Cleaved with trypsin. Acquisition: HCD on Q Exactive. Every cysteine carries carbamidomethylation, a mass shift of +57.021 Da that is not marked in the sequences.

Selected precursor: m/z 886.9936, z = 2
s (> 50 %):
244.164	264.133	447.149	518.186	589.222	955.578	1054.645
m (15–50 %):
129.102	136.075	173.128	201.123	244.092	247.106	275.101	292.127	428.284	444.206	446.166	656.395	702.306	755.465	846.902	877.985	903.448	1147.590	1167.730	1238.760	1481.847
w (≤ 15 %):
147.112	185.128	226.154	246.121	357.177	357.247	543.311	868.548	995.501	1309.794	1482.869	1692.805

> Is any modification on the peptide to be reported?
No reportable modification.

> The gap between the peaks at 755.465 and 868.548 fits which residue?
They sit 113.083 apart, and that matches leucine or isoleucine (L/I) (residue mass 113.084).

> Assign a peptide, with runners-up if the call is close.
QYGDAALVSLVLDALPK (99%)

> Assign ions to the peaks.
129.102 y1-H2O | 136.075 immonium Y | 147.112 y1 | 173.128 SL-CO internal | 185.128 AL internal | 201.123 SL internal | 226.154 y2-H2O | 244.092 GDA internal | 244.164 y2 | 264.133 a2 | 275.101 b2-NH3 | 292.127 b2 | 357.247 y3 | 428.284 y4 | 446.166 b4-H2O | 447.149 b4-NH3 | 518.186 b5-NH3 | 543.311 y5 | 589.222 b6-NH3 | 656.395 y6 | 702.306 b7-NH3 | 755.465 y7 | 868.548 y8 | 877.985 precursor-H2O++ | 955.578 y9 | 1054.645 y10 | 1167.730 y11 | 1238.760 y12 | 1309.794 y13 | 1481.847 y15